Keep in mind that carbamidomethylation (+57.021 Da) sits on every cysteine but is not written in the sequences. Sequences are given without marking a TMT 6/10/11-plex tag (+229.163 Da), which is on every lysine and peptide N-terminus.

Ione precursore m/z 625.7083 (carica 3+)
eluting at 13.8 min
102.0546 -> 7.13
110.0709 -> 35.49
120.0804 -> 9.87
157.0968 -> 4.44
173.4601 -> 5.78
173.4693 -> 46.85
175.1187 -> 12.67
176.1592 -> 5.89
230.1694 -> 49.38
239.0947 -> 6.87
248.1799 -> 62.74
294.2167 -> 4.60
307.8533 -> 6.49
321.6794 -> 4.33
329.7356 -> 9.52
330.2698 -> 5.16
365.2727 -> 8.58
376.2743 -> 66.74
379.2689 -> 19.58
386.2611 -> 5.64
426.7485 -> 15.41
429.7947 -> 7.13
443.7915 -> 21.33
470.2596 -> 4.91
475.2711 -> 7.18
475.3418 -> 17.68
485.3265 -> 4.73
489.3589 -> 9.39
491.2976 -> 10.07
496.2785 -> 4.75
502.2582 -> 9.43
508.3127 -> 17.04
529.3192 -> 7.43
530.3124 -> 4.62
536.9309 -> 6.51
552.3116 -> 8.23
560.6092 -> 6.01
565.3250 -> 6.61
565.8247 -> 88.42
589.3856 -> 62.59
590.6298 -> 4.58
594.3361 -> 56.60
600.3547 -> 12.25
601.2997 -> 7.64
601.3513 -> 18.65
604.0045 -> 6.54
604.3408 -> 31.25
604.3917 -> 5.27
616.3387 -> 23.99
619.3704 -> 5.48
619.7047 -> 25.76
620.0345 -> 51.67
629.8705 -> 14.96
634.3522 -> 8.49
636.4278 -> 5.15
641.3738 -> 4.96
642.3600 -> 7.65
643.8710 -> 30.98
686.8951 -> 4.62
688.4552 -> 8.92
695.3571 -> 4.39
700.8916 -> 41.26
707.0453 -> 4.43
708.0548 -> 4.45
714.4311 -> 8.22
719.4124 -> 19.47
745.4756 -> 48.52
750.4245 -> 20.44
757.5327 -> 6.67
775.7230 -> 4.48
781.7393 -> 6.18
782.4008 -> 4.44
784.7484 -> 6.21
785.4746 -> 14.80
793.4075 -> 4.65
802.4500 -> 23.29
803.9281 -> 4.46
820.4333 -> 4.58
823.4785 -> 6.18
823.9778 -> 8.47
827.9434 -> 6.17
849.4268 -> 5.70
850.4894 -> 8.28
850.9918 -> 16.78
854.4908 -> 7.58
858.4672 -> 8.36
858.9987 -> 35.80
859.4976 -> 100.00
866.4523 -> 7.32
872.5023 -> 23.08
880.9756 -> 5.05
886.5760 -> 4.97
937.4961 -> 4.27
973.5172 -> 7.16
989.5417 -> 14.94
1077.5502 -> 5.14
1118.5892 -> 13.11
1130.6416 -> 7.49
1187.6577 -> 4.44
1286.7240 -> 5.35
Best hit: KAVEEDGVNVK (99%)
Modifications: only the fixed ones | Chemical formula: C74[13C]12H146N17[15N]3O25 | Explained intensity: 45% | Backbone bonds with an ion: 10 of 10 | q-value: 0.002 | From protein: beta-glucosidase (CTHT_0070390, G0SHK8) | Protein positions: 412-422 | Observed mass: 1874.103 Da | Stretches of unproven order: none
Fragment matches:
565.8247 b6^2+
376.2743 y1
589.3856 y3
594.3361 b7^2+
620.0345 parent-17^3+
230.1694 intact tag
745.4756 y5
700.8916 b9^2+
643.8710 b8^2+
619.7047 parent-18^3+
443.7915 b4^2+
750.4245 b10^2+
379.2689 b3^2+
475.3418 y2
508.3127 b5^2+
989.5417 y7
1118.5892 y8
329.7356 b2^2+
688.4552 y4
1130.6416 b6
102.0546 imm. E
757.5327 b3
1286.7240 b8
886.5760 b4
294.2167 b1^2+
157.0968 internal-GV
1187.6577 b7

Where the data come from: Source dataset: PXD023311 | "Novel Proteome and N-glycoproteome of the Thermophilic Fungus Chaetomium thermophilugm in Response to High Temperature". The material is from Thermochaetoides thermophila. The sample: strain: CGMCC 3.17990; material: mycelium; medium: CCM medium; time: 3 days growth; temperature: 30, 50 and 55 °C mixed in one TMT set; fraction: 12. Proteins were subjected to digestion with trypsin. Measured on Q Exactive Plus (HCD).